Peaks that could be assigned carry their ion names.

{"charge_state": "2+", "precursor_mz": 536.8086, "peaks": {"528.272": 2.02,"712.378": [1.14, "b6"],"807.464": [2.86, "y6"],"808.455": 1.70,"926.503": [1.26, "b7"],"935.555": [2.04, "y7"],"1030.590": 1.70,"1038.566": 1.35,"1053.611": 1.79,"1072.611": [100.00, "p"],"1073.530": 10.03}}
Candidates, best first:
1. HKDAFLK(+86.04)K	low
Precursor neutral mass: 1071.603 Da

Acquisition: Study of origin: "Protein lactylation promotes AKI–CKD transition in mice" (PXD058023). organism=Mus musculus. Kidney tissue ground in liquid nitrogen and lysed in 8 M urea with deacetylase inhibitors (NAM, TSA). Proteins reduced with DTT, alkylated with iodoacetamide and digested with trypsin. Lactyl-lysine peptides enriched, analysed by LC-MS/MS on a timsTOF Pro. Enzyme: trypsin. Data acquired on timsTOF Pro. Fragments with a clear isotope pattern were recalculated as singly charged ions.